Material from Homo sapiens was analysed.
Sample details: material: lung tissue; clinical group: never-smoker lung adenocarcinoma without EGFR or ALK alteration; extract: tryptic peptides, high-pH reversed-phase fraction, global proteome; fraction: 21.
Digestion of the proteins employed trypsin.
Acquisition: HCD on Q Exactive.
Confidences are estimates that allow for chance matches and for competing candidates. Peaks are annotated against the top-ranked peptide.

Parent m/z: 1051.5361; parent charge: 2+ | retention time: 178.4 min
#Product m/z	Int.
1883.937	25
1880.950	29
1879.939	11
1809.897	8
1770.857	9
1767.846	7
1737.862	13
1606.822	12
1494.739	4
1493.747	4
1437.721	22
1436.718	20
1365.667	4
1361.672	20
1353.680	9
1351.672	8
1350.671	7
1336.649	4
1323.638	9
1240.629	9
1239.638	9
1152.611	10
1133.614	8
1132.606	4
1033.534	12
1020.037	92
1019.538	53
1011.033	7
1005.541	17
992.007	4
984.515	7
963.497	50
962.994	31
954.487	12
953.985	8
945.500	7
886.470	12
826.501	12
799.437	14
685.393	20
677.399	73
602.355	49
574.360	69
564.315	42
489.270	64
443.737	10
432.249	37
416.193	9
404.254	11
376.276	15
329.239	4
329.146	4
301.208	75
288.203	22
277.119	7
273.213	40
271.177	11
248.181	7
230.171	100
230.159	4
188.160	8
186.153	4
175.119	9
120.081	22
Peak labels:
288.203,y2
564.315,y4
677.399,y5
1005.541,y8
1152.611,y9
1239.638,y10
1353.680,y11
301.208,b1
432.249,b2
489.270,b3
602.355,b4
271.177,y2-NH3
1336.649,y11-NH3
1436.718,y12-CH4SO
1606.822,y14-CH4SO
1737.862,y15-CH4SO
685.393,b5-CH4SO
799.437,b6-CH4SO
886.470,b7-CH4SO
1033.534,b8-CH4SO
1132.606,b9-CH4SO
1361.672,b11-CH4SO
273.213,a1
404.254,a2
574.360,a4
1019.538,parent-CH4SO 2+
329.146,VND internal
120.081,immonium F
230.171,whole tag
1020.037,parent-CH4SO 2+ iso1
1437.721,y12-CH4SO iso1
Rank 1: [+229.1629]-AMGIM[+15.9949]NSFVNDIFERI, 0.99
Modifications: a TMT 6/10/11-plex tag on the N-terminus and oxidation on M5; Formula: C90[13C]4H149N22[15N]O27S2; Calculated mass: 2101.0539 Da; Precursor mass error: +1.8 ppm; Backbone bonds with an ion: 11 of 15; Neutral mass: 2101.058 Da; Residues whose order the peaks leave open: V9-D11, F13-E14, R15-I16